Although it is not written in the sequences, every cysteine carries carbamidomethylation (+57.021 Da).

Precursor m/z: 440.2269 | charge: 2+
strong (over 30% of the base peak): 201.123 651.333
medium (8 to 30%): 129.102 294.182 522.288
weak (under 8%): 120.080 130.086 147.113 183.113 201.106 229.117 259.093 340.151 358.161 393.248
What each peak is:
147.113,y1 +K
294.182,y2 +F
393.248,y3 +V
522.288,y4 +E
651.333,y5 +E
229.117,b2 +DL
358.161,b3 +E
129.102,y1-H2O
130.086,y1-NH3
340.151,b3-H2O
201.123,a2
259.093,EE internal
120.080,Imm-F
Best match: DLEEVFK, high, 99%
PTMs: none | Formula: C40H62N8O14 | Bonds covered: 5 of 6 | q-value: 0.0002 | Measured neutral mass: 878.439 Da | Residues whose order the peaks leave open: D1-L2

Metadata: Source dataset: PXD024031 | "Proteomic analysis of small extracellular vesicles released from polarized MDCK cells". The sample is from Canis lupus familiaris. Sample details: strain: MDCK; material: small extracellular vesicles (100,000 g pellet) from conditioned medium; medium: culture medium without fetal bovine serum. The digest was prepared with trypsin. Run on Q Exactive.